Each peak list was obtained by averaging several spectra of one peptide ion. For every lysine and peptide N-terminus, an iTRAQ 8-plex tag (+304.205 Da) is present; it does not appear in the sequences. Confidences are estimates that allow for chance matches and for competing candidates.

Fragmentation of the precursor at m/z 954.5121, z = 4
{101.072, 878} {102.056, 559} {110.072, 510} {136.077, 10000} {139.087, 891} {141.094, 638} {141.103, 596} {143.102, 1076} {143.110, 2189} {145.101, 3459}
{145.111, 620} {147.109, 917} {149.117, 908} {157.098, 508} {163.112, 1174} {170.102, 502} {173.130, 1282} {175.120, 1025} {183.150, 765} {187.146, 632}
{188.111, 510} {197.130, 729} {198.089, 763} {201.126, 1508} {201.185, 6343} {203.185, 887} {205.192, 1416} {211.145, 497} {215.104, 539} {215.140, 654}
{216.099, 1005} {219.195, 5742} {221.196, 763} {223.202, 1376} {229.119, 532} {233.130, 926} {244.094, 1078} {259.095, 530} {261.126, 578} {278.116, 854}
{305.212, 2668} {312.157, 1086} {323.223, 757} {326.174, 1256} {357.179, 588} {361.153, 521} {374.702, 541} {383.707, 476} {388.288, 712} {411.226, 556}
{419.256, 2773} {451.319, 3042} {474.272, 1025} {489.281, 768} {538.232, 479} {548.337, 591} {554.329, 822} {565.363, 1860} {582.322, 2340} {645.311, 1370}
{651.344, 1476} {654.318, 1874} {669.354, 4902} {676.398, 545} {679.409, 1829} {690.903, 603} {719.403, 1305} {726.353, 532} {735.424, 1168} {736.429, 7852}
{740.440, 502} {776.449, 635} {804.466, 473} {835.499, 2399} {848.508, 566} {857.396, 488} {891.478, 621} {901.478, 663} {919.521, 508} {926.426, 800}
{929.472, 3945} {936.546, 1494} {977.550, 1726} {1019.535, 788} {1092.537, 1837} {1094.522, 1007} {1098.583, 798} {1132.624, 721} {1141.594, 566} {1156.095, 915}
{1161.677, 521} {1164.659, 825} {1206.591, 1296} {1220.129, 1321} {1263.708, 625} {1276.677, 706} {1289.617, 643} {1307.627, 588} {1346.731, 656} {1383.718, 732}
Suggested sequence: NYSPYYNTIDDLKDQIVDLTVGNNK (99%)
Bond coverage: 19 of 24 | Stretches of unproven order: P4-Y5, I9-K13
Assigned peaks: 101.072: immonium Q; 136.077: immonium Y; 157.098: int(VG); 173.130: int(TV-CO); 187.146: int(TI-CO); 197.130: int(TI-H2O); 198.089: int(NT-H2O); 201.126: int(TV); 215.104: int(VD); 215.140: int(TI); 216.099: int(NT); 229.119: int(ID); 233.130: int(PY-CO); 244.094: int(DQ); 261.126: int(PY); 278.116: int(YN); 305.212: cleaved tag; 357.179: int(DQI); 419.256: b1+; 451.319: y1+; 538.232: int(PYYN); 548.337: y2-NH3+; 554.329: a2+; 565.363: y2+; 582.322: b2+; 651.344: b3-H2O+; 669.354: b3+; 676.398: int(KDQ); 679.409: y3+; 719.403: y4-NH3+; 736.429: y4+; 776.449: int(DDLK); 835.499: y5+; 901.478: a5+; 919.521: y6-NH3+; 929.472: b5+; 936.546: y6+; 1092.537: b6+; 1098.583: b13++; 1156.095: b14++; 1164.659: y8+; 1206.591: b7+; 1220.129: b15++; 1276.677: b16++; 1289.617: b8-H2O+; 1307.627: b8+; 1383.718: b18++

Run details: The sample was prepared from Escherichia coli. Fragmentation was carried out by HCD.